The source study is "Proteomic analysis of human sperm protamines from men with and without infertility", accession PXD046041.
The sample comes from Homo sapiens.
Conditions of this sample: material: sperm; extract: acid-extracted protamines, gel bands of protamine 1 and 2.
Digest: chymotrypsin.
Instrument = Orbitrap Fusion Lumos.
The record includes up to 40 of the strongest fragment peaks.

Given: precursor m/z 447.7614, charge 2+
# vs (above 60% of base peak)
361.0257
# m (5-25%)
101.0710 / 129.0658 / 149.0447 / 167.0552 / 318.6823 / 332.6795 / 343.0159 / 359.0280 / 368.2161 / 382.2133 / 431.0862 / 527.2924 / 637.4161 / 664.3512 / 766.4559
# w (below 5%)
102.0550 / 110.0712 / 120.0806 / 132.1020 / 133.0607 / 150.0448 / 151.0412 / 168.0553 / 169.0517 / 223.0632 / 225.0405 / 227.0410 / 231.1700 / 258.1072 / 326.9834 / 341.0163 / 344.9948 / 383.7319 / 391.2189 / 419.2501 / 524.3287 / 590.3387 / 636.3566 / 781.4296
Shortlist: {"GAELRHVL": "50%", "GAEIRHVL": "50%"}
Precursor neutral mass: 893.508 Da
Fragment assignments, taking the likeliest candidate: 664.35 (b6), 332.68 (b6++), 101.07 (a2), 766.46 (y6), 129.07 (b2), 527.29 (b5), 637.42 (y5), 382.21 (b7++), 231.17 (y2), 524.33 (y4), 102.06 (imm. E), 636.36 (a6), 110.07 (imm. H), 258.11 (b3), 383.73 (y6++), 419.25 (y7++), 132.10 (y1)